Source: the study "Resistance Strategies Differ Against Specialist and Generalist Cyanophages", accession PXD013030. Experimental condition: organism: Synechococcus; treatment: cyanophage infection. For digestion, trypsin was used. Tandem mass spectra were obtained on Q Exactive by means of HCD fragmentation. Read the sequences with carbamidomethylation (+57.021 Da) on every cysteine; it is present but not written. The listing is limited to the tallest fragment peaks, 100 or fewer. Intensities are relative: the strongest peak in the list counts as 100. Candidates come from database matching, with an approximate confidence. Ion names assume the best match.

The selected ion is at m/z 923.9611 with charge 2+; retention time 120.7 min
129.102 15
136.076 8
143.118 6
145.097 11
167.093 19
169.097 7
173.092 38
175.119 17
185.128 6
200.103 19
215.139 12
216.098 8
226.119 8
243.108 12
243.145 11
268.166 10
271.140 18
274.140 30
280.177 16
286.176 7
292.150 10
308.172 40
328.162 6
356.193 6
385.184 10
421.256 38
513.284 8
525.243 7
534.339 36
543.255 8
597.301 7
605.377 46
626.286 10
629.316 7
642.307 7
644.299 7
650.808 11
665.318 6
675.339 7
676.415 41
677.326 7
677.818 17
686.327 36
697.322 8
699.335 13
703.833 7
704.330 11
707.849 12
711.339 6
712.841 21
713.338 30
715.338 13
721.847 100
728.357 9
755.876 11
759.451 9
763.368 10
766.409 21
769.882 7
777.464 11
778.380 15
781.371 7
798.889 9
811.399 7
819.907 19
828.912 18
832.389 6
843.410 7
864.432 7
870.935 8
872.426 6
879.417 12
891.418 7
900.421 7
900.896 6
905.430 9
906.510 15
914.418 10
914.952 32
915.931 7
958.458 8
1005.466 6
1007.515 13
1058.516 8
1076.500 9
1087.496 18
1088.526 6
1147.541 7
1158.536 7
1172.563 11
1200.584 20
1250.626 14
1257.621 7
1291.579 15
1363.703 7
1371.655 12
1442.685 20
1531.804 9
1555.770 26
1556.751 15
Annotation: 292.15 = y3 +TAT | 200.10 = b3 +AAG | 271.14 = b4 +A | 328.16 = b5 +G | 385.18 = b6 +G | 543.26 = b8 +GT | 644.30 = b9 +T | 715.34 = b10 +A | 958.46 = b12 +KD | 1087.50 = b13 +E | 1200.58 = b14 +L | 1371.66 = b16 +GN | 686.33 = b16^2 | 1442.69 = b17 +A | 721.85 = b17^2 | 1555.77 = b18 +I | 828.91 = b19^2 +T | 864.43 = b20^2 +A | 173.09 = y2-H2O | 274.14 = y3-H2O | 525.24 = b8-H2O | 626.29 = b9-H2O | 697.32 = b10-H2O | 677.33 = b16-H2O^2 | 677.82 = b16-NH3^2 | 712.84 = b17-H2O^2 | 713.34 = b17-NH3^2 | 769.88 = b18-NH3^2 | 819.91 = b19-H2O^2 | 243.15 = a4 | 914.95 = prec-H2O^2 | 185.13 = internal AI | 215.14 = internal IT | 216.10 = internal GGT | 243.11 = internal GNA | 268.17 = internal AIT-H2O | 286.18 = internal AIT | 356.19 = internal LGNA
Assignment: AAGAGGGTTAKDELGNAITAT
Estimated confidence: 99%
Modifications: none | Error: +0.4 ppm | Share of listed intensity explained: 47% | Bonds covered: 15 of 20 | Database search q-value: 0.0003 | Peptide ends: one end was not made by the enzyme